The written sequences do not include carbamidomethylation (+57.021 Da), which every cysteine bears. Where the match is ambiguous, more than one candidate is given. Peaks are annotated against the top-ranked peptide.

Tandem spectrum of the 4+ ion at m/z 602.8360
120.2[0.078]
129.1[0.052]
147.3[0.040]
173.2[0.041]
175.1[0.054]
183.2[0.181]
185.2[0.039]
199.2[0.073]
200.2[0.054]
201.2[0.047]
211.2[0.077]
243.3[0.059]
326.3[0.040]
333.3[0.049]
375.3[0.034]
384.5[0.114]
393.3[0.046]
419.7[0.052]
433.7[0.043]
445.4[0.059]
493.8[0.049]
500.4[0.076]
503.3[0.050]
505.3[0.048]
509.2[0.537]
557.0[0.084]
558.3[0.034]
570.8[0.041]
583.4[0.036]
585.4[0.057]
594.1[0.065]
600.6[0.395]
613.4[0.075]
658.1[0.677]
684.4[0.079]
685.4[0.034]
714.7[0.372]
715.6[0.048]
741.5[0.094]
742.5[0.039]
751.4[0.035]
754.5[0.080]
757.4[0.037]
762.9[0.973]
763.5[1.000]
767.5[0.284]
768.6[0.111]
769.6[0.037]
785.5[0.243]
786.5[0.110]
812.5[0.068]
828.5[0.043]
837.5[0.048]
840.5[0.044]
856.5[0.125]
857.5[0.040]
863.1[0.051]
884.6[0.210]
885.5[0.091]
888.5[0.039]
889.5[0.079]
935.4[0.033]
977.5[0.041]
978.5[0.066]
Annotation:
175.1  y1
333.3  y3
828.5  y8
557.0  y11++
600.6  y12++
658.1  y13++
714.7  y14++
762.9  y15++
509.2  y15+++
812.5  y16++
863.1  y17++
500.4  b4
613.4  b5
684.4  b6
785.5  b7
884.6  b8
767.5  b7-H2O
384.5  b7-H2O++
856.5  a8
685.4  b6 M+1
768.6  b7-H2O M+1
786.5  b7 M+1
885.5  b8 M+1
Match: TRLEIATVPLDSGARPVLGEASR - confident
Modifications: none; Monoisotopic mass: 2407.3183 Da; Intensity explained: 61%; Backbone bonds with an ion: 12 of 22; Measured neutral mass: 2407.315 Da

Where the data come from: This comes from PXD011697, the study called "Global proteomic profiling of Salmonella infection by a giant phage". Recorded for this sample: organism: Salmonella enterica serovar Typhimurium; material: cells; medium: M9CA medium with glucose. Protein digestion was performed with trypsin. Instrument for these spectra: Orbitrap Fusion Lumos. Fragment m/z values are accurate only to about 0.5.